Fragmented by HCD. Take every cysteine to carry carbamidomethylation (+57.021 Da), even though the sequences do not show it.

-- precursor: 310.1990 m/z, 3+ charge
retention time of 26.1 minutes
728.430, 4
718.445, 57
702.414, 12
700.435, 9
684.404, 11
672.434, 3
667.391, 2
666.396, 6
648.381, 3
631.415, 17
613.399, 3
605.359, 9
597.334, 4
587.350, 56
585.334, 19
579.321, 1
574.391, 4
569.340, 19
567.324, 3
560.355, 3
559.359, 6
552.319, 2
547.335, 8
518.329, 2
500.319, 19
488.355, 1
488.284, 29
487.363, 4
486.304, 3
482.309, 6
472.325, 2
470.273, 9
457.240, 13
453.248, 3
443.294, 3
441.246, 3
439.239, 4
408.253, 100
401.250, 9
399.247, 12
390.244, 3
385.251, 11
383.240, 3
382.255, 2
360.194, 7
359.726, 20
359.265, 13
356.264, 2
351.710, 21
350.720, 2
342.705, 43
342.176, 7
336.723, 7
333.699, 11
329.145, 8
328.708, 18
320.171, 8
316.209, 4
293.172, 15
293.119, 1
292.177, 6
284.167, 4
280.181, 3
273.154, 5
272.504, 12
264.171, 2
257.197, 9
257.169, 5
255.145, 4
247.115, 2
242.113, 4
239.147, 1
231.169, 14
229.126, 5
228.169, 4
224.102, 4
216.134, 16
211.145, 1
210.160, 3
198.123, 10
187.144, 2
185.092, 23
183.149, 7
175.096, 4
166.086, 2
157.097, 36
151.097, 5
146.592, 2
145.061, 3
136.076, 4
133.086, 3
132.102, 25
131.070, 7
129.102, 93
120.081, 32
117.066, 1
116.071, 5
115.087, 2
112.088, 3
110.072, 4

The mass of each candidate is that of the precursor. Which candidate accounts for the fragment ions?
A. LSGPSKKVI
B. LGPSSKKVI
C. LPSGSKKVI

Option C: LPSGSKKVI. b and y ions with a match: 7 for A, 7 for B and 12 for C.

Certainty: firm
Fragment ions: y1 (132.102) | a2 (183.149) | b2 (211.145) | internal-PSG-H2O (224.102) | y2 (231.169) | internal-PSG (242.113) | internal-GSK-H2O (255.145) | y8+++ (272.504) | internal-GSK (273.154) | y6++ (316.209) | internal-PSGS (329.145) | y7-H2O++ (350.720) | internal-KKV (356.264) | y3 (359.265) | y7++ (359.726) | b8-H2O++ (390.244) | b8++ (399.247) | internal-GSKK (401.250) | y8++ (408.253) | internal-SKKV (443.294) | internal-PSGSK (457.240) | y4 (487.363) | b6-H2O (552.319) | y5 (574.391) | internal-PSGSKK (585.334) | y6-H2O (613.399) | y6 (631.415) | y7-H2O (700.435) | y7 (718.445)